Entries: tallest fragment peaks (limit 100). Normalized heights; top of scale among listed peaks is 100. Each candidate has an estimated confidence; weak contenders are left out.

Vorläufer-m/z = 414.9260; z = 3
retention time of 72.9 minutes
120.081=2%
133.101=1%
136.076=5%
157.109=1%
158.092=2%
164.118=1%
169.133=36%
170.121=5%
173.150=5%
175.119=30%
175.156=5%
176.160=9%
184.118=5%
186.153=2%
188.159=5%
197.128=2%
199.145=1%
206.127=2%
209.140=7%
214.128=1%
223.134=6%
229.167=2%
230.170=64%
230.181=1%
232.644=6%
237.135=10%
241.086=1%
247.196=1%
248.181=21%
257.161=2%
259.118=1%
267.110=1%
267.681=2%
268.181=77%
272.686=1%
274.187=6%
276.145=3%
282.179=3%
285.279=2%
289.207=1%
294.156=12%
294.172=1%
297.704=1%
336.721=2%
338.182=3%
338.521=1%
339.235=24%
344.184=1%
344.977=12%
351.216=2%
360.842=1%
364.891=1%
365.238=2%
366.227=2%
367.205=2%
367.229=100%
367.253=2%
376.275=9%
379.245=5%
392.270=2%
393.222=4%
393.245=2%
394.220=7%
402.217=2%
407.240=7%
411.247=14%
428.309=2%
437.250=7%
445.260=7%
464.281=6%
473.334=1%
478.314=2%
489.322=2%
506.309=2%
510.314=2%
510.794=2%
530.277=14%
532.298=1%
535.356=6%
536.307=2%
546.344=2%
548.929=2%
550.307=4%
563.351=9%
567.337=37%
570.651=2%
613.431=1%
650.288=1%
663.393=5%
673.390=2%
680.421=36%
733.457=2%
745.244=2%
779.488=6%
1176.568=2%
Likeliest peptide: [TMT6plex]-HPVIGVHVR
Confidence in the match: 0.99
Modified residues: a TMT 6/10/11-plex tag on the N-terminus
Molecular formula: C54[13C]4H96N17[15N]O12
Mass error: +0.2 ppm
Matched intensity: 63%
Cleavages seen: 8 of 8
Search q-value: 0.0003
Source protein: Alpha-(1,6)-fucosyltransferase (FUT8, Q9BYC5)
Protein's organism: Homo sapiens
Neutral mass: 1241.756 Da
Matched peaks: 175.119 [y1], 274.187 [y2], 411.247 [y3], 206.127 [y3^2+], 510.314 [y4], 567.337 [y5], 680.421 [y6], 779.488 [y7], 367.229 [b1], 184.118 [b1^2+], 464.281 [b2], 232.644 [b2^2+], 563.351 [b3], 282.179 [b3^2+], 733.457 [b5], 157.109 [y1-H2O], 158.092 [y1-NH3], 257.161 [y2-NH3], 394.220 [y3-NH3], 550.307 [y5-NH3], 663.393 [y6-NH3], 339.235 [a1], 535.356 [a3], 169.133 [int. PV-CO], 197.128 [int. PV], 209.140 [int. VH-CO], 237.135 [int. VH], 294.156 [int. GVH], 393.222 [int. GVHV], 407.240 [int. IGVH], 230.170 [intact tag]

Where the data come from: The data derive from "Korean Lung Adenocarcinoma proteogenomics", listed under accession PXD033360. Sample species: Homo sapiens. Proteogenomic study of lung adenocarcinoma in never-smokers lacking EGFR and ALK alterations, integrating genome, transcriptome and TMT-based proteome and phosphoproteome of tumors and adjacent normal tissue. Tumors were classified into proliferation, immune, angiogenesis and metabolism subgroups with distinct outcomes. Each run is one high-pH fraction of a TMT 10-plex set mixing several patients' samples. Sample conditions: material: lung tissue; clinical group: never-smoker lung adenocarcinoma without EGFR or ALK alteration; extract: tryptic peptides, high-pH reversed-phase fraction, global proteome; fraction: 6. For digestion, trypsin was used. How were the spectra acquired? On Q Exactive, using HCD.